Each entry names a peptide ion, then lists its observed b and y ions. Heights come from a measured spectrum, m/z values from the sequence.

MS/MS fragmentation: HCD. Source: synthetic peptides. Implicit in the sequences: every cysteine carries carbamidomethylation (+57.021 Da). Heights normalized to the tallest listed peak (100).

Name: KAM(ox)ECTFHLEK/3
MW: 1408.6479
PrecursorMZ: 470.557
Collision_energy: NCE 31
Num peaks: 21
147.113 100 y1
200.139 10 b2
263.653 24 y4 2+
276.155 25 y2
337.187 13 y5 2+
389.239 49 y3
467.726 14 y7 2+
476.217 29 b4
511.215 53 b8 2+
526.298 79 y4
532.247 14 y8 2+
567.757 16 b9 2+
605.765 17 y9 2+
632.278 49 b10 2+
641.284 76 y10 2+
673.367 46 y5
737.296 22 b6
774.414 24 y6
884.364 24 b7
934.445 23 y7
1063.488 22 y8

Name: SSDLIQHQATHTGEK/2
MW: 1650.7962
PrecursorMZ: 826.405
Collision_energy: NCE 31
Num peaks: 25
147.113 5 y1
290.098 89 b3
333.177 39 y3
403.182 100 b4
434.225 38 y4
504.746 9 y9 2+
516.266 25 b5
568.776 19 y10 2+
571.283 30 y5
625.318 24 y11 2+
644.325 8 b6
660.321 7 b12 2+
672.331 27 y6
681.860 35 y12 2+
739.373 20 y13 2+
743.368 39 y7
753.353 53 b14 2+
781.384 13 b7
871.427 50 y8
909.442 11 b8
980.480 11 b9
1008.486 99 y9
1081.527 8 b10
1136.544 57 y10
1249.628 13 y11

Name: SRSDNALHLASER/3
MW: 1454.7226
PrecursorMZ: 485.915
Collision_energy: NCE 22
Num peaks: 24
175.119 8 y1
244.140 1 b2
288.161 1 y5 2+
304.162 1 y2
316.143 4 b6 2+
356.690 53 y6 2+
372.685 3 b7 2+
391.194 7 y3
413.233 5 y7 2+
441.215 100 b8 2+
446.199 12 b4
448.751 2 y8 2+
462.231 40 y4
497.757 48 b9 2+
505.773 21 y9 2+
533.275 13 b10 2+
575.315 47 y5
576.791 2 b11 2+
606.802 4 y11 2+
631.279 19 b6
641.313 7 b12 2+
712.374 19 y6
744.363 32 b7
881.422 1 b8

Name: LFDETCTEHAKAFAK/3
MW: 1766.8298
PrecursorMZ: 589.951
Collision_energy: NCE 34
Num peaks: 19
147.113 100 y1
183.113 14 y3 2+
218.150 29 y2
261.160 15 b2
365.218 14 y3
376.187 9 b3
436.255 17 y4
564.350 10 y5
581.787 22 y10 2+
632.311 40 y11 2+
635.388 20 y6
696.832 26 y12 2+
754.346 62 y13 2+
772.446 25 y7
827.880 25 y14 2+
901.489 14 y8
1002.537 14 y9
1162.567 15 y10
1263.615 8 y11

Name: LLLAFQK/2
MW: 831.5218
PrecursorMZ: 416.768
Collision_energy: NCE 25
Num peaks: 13
147.113 2 y1
227.175 33 b2
275.171 5 y2
303.684 2 y5 2+
340.259 2 b3
360.226 1 y6 2+
411.297 1 b4
422.240 11 y3
493.277 23 y4
558.365 1 b5
606.361 100 y5
686.424 1 b6
719.445 19 y6

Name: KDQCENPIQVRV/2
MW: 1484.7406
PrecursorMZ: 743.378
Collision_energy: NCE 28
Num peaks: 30
118.086 1 y1
244.129 22 b2
274.187 33 y2
356.229 4 y6 2+
372.188 12 b3
373.256 33 y3
413.251 1 y7 2+
436.682 1 b7 2+
493.224 1 b8 2+
501.314 39 y4
532.218 6 b4
557.253 2 b9 2+
557.787 2 y9 2+
606.788 2 b10 2+
614.398 8 y5
621.817 10 y10 2+
661.261 22 b5
679.330 4 y11 2+
684.838 33 b11 2+
711.451 100 y6
775.304 29 b6
825.494 45 y7
872.357 3 b7
954.537 23 y8
985.441 13 b8
1113.499 8 b9
1114.567 25 y9
1212.568 5 b10
1242.626 15 y10
1357.653 16 y11

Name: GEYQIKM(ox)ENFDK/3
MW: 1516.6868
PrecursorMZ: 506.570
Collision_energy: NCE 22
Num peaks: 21
147.113 1 y1
187.071 17 b2
262.140 1 y2
350.135 2 b3
360.190 1 b6 2+
400.168 1 y6 2+
409.208 1 y3
433.707 1 b7 2+
464.216 10 y7 2+
478.193 1 b4
498.229 1 b8 2+
520.758 13 y8 2+
523.251 2 y4
584.787 12 y9 2+
591.277 2 b5
652.294 2 y5
666.319 100 y10 2+
730.840 1 y11 2+
799.329 3 y6
927.424 1 y7
1040.508 1 y8

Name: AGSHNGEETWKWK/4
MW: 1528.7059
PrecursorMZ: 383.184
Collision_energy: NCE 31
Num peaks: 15
129.066 39 b2
147.113 91 y1
324.187 15 y4 2+
333.192 100 y2
374.711 35 y5 2+
438.879 45 y10 3+
461.287 65 y3
467.890 24 y11 3+
486.897 52 y12 3+
532.264 20 y8 2+
589.285 18 y9 2+
647.366 66 y4
657.815 6 y10 2+
748.414 40 y5
877.457 19 y6